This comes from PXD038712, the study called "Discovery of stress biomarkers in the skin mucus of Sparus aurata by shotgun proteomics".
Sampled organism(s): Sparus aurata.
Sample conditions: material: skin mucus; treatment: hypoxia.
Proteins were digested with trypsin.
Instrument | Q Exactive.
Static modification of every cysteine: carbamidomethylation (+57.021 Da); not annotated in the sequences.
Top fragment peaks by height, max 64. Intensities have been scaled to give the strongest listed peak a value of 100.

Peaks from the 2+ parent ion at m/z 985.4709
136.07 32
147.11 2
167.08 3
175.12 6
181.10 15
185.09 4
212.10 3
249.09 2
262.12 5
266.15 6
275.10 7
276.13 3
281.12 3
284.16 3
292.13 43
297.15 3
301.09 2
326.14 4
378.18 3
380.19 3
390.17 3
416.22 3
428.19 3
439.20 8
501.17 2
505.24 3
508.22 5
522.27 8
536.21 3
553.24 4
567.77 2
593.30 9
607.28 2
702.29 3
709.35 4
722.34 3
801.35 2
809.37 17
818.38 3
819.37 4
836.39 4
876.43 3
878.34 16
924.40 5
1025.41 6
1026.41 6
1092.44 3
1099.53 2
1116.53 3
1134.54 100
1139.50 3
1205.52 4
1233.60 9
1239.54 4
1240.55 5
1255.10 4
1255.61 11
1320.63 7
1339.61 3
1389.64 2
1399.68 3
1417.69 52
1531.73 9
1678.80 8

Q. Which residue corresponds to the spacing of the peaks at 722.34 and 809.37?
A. Peak-to-peak difference 87.03; matches serine (S), residue mass 87.03.

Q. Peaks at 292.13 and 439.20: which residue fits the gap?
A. Here the gap is 147.07, a match for phenylalanine (F) with its residue mass of 147.07.

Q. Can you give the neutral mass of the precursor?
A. 1968.927 Da, found by subtracting 1.00728 from the m/z and multiplying the difference by 2.

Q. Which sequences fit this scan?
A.
1. YQFNPSVPLDSEAPSYR	firm, 99%

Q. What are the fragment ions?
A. 175.12 (y1) | 522.27 (y4) | 593.30 (y5) | 722.34 (y6) | 809.37 (y7) | 924.40 (y8) | 1134.54 (y10) | 567.77 (y10++) | 1233.60 (y11) | 1320.63 (y12) | 1417.69 (y13) | 709.35 (y13++) | 1531.73 (y14) | 1678.80 (y15) | 292.13 (b2) | 439.20 (b3) | 553.24 (b4) | 836.39 (b7) | 505.24 (y4-NH3) | 1116.53 (y10-H2O) | 1399.68 (y13-H2O) | 275.10 (b2-NH3) | 536.21 (b4-NH3) | 818.38 (b7-H2O) | 819.37 (b7-NH3) | 167.08 (internal-PS-H2O) | 185.09 (internal-PS) | 212.10 (internal-NP) | 262.12 (internal-FN) | 266.15 (internal-PSV-H2O) | 276.13 (internal-QF) | 284.16 (internal-PSV) | 390.17 (internal-QFN) | 136.07 (Imm-Y)
Likely co-fragmented peptide: GCTM[Oxidation]YVTLFPCNECAK (2+), giving 147.11 (y1) | 378.18 (y3) | 878.34 (y7) | 1025.41 (y8) | 1239.54 (y10)